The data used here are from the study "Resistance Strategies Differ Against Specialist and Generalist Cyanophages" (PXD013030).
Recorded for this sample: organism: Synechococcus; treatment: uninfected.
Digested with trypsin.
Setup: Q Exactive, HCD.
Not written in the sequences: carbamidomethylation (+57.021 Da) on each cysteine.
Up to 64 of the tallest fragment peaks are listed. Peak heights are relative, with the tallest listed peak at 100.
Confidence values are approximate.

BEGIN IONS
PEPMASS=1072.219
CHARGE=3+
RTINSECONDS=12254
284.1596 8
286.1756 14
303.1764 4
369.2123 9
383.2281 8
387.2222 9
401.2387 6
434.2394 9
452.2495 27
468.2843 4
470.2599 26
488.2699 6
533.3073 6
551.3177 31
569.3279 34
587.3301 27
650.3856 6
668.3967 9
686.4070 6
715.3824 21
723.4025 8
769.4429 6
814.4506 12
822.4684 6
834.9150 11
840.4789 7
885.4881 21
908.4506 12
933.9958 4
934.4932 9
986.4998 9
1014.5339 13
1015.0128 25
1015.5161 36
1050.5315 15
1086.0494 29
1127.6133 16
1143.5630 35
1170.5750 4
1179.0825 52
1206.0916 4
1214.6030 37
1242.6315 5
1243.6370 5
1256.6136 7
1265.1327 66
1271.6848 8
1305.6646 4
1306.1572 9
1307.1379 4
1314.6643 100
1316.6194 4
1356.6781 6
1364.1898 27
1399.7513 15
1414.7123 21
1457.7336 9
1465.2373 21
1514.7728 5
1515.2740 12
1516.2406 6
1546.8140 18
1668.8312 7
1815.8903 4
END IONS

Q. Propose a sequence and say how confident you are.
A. SVVTTVVTAADAAGRFPSQNDLEAVQGNIQR
Reliability: high

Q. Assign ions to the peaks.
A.
b3: 286.1756
y2: 303.1764
b4-H2O: 369.2123
b4: 387.2222
internal VVTT: 401.2387
b5-H2O: 470.2599
b5: 488.2699
b6-H2O: 569.3279
b7-H2O: 668.3967
b7: 686.4070
y6: 715.3824
b8-H2O: 769.4429
y7: 814.4506
y15++: 834.9150
b9-H2O: 840.4789
y8: 885.4881
y16++: 908.4506
y17++: 986.4998
y9: 1014.5339
y18++: 1015.0128
y18++ 13C: 1015.5161
y19++: 1050.5315
y20++: 1086.0494
y10: 1127.6133
y21++: 1143.5630
y22-NH3++: 1170.5750
y22++: 1179.0825
y23-NH3++: 1206.0916
y23++: 1214.6030
y11: 1242.6315
y11 13C: 1243.6370
y24-NH3++: 1256.6136
y24++: 1265.1327
b26-H2O++: 1305.6646
b26-NH3++: 1306.1572
b26++: 1314.6643
y12: 1356.6781
y26++: 1364.1898
b15: 1399.7513
y27++: 1414.7123
y28++: 1465.2373
y29++: 1514.7728
y29++ 13C: 1515.2740
b16: 1546.8140
y15: 1668.8312
y16: 1815.8903

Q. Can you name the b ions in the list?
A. b3, b4, b5, b7, b15, b16 and b26.

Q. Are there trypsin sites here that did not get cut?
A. Missed sites: 1, after R15.

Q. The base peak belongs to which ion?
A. The peak at m/z 1314.6643 comes from b26++, that is, the first 26 residues (SVVTTVVTAADAAGRFPSQNDLEAVQ), charge 2+.